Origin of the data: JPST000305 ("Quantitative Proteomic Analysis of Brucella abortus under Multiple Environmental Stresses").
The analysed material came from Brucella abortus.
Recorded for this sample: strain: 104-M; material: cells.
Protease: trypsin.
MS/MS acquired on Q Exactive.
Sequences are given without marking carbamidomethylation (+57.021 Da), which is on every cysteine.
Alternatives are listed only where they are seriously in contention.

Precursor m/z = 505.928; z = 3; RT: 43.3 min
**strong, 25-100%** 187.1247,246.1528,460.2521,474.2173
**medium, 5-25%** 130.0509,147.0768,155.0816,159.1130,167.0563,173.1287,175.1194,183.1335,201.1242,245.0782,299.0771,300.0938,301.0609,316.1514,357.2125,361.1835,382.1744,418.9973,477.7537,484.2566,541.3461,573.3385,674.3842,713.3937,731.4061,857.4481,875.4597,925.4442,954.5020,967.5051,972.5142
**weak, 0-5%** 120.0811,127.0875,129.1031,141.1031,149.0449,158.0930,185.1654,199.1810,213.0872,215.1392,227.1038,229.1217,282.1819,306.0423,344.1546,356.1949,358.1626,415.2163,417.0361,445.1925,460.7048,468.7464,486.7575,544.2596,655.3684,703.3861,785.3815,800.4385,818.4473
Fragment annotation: y1 at 175.1194, y2 at 246.1528, y3 at 361.1835, y4 at 460.2521, y5 at 573.3385, y6 at 674.3842, y7 at 731.4061, y8 at 818.4473, y9 at 875.4597, y10 at 972.5142, y10(2+) at 486.7575, b4 at 415.2163, b5 at 544.2596, b8 at 785.3815, y1-17 at 158.0930, y3-17 at 344.1546, y7-18 at 713.3937, y8-18 at 800.4385, y9-18 at 857.4481, y10-18 at 954.5020, y10-18(2+) at 477.7537, b3-18 at 282.1819, a2 at 159.1130, int(PG-28) at 127.0875, int(PG) at 155.0816, int(SL-28) at 173.1287, int(SL) at 201.1242, int(TI) at 215.1392, int(EP) at 227.1038, int(DE) at 245.0782, int(SLD) at 316.1514, int(LDE) at 358.1626, int(SLDE) at 445.1925
Assignment: VSLDEPGSGTIVDAR, probability 99%
Modified residues: none
Elemental formula: C63H106N18O25
Species: Brucella abortus
Order not shown by the fragments: V1-D4